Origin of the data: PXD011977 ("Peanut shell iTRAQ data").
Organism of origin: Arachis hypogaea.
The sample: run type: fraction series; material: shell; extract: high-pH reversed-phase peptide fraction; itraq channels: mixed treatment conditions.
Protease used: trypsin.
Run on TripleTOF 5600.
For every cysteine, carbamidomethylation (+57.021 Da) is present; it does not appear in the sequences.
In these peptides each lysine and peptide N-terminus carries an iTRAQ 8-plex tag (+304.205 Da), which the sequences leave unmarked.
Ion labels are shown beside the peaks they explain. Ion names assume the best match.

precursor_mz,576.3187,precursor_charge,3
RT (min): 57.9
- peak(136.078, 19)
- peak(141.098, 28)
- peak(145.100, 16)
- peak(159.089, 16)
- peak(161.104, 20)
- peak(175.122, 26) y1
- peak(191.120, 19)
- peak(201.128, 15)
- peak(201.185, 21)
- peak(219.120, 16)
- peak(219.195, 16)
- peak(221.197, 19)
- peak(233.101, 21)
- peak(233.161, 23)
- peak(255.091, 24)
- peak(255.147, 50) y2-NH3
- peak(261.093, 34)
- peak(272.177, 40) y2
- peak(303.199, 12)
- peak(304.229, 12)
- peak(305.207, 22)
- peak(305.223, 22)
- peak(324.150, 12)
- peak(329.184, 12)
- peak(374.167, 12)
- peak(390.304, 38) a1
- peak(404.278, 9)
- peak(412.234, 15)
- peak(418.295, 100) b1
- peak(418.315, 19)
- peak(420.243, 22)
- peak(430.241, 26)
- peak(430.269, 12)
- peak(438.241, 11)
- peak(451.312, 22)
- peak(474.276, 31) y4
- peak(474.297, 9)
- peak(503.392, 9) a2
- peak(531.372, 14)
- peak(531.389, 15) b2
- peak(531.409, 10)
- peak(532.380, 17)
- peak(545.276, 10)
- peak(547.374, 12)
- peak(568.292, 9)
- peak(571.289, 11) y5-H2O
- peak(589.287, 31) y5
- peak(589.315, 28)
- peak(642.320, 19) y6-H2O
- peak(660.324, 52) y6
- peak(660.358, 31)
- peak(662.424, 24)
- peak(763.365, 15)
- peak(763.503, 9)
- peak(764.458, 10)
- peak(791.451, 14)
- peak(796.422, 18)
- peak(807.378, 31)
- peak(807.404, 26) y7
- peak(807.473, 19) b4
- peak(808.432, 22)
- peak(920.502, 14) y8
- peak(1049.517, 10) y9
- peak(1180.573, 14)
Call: IIM[+15.9949]ELFADTTPR
Est. probability: 0.99
Chemical formula: C70[13C]7H127N18[15N]O23S | Theoretical neutral mass: 1725.9278 Da | Error: +3.7 ppm | Intensity explained: 37% | Backbone bonds with an ion: 10 of 11